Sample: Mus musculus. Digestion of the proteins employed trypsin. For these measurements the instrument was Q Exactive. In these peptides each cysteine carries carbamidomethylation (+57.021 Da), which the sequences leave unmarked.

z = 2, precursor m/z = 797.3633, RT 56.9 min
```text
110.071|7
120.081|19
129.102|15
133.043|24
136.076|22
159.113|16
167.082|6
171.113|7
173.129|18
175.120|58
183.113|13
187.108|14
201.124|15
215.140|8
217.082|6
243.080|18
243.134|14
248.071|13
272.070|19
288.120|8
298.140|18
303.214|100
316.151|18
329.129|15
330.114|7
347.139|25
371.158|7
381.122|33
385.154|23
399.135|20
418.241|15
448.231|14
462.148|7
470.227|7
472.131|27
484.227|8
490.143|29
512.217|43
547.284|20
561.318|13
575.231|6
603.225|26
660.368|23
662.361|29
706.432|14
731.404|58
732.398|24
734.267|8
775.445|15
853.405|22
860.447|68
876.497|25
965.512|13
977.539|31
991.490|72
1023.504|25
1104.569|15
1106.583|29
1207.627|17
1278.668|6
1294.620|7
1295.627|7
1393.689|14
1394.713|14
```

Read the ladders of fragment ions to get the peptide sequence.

At charge 2+, a precursor m/z of 797.3633 gives a neutral mass of 1592.712 Da.

The y ions, taken from the C-terminus, build up from water plus a proton (19.018):
y1 175.120: +156.102 = R
y2 303.214: +128.094 = K
y3 418.241: +115.027 = D
y4 547.284: +129.043 = E
y5 660.368: +113.084 = L/I
y6 731.404: +71.036 = A
y7 860.447: +129.043 = E
y8 991.490: +131.043 = M
y9 1104.569: +113.079 = L/I
Beyond the last y ion, up to the whole peptide (MH+): 489.15 = a stretch of undetermined residues

b ions in order from the N-terminus, measured from a proton (1.007):
b? 243.080: +242.073 = a stretch of undetermined residues
b? 330.114: +87.034 = S
b? 490.143: +160.029 = C(+57.02)
b? 603.225: +113.082 = L/I
b? 734.267: +131.042 = M

That gives [242.073]SCLMEALEDKR; these steps do not settle the rest. I and L are not distinguished.

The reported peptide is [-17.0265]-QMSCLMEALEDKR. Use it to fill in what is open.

[-17.0265]-QM accounts for the 242.073 gap (calc. 242.073).
Whole peptide: calculated 1592.700 Da, measured 1592.712.

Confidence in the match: 99%
Marked peaks: y1 (175.12); y2 (303.21); y3 (418.24); y4 (547.28); y5 (660.37); y6 (731.40); y7 (860.45); y8 (991.49); y9 (1104.57); b2 (243.08); b3 (330.11); b4 (490.14); b5 (603.23); b6 (734.27); b4-H2O (472.13); a4 (462.15); a5 (575.23); LE-CO internal (215.14); LE internal (243.13); SC internal (248.07); immonium C(cam) (133.04)